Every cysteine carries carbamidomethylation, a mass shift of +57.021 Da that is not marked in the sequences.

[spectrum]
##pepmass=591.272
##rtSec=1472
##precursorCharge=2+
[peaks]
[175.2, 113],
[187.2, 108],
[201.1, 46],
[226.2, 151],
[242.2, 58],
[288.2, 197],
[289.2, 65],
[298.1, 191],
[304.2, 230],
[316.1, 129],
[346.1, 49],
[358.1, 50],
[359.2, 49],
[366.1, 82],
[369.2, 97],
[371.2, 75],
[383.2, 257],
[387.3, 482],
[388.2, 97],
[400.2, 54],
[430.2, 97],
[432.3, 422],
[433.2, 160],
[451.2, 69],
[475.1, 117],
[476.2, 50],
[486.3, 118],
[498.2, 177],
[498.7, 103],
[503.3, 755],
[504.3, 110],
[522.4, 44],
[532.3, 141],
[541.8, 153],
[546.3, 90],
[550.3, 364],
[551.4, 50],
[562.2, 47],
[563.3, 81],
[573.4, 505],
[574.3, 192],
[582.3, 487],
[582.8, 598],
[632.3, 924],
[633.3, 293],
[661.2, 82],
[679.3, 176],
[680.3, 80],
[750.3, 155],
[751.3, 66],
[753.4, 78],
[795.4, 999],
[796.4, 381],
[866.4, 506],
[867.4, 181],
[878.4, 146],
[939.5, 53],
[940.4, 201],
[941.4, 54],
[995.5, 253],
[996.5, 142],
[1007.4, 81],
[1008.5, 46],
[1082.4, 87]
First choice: VSEAYEAQER
Est. probability: 0.99
Modifications: none; Cleavages seen: 9 of 9; Source protein: IPT/TIG domain-containing protein (AB1Y20_017818, A0AB34JN64); Precursor neutral mass: 1180.529 Da
Peak assignments: y1 at 175.2 | b2 at 187.2 | a3 at 288.2 | b3-18 at 298.1 | y2 at 304.2 | b3 at 316.1 | b4-18 at 369.2 | b4 at 387.3 | b4+i at 388.2 | y3 at 432.3 | y3+i at 433.2 | y4-17 at 486.3 | y8(2+) at 498.2 | y4 at 503.3 | y4+i at 504.3 | b5-18 at 532.3 | y9(2+) at 541.8 | b5 at 550.3 | b5+i at 551.4 | precursor-18(2+) at 582.3 | y5 at 632.3 | y5+i at 633.3 | b6 at 679.3 | b6+i at 680.3 | b7 at 750.3 | b7+i at 751.3 | y6 at 795.4 | y6+i at 796.4 | y7 at 866.4 | y7+i at 867.4 | b8 at 878.4 | y8 at 995.5 | y8+i at 996.5 | b9 at 1007.4 | b9+i at 1008.5 | y9 at 1082.4

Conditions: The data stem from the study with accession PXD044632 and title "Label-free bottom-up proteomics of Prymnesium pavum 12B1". The sample was sourced from Prymnesium parvum. Recorded for this sample: strain: 12B1; material: lyophilized cell pellet; extract: tryptic peptides (urea/SDS lysate). The protease used was trypsin. Instrument used: Orbitrap Fusion. Fragmentation used: CID. The fragment scans are low resolution (about ±0.5 m/z).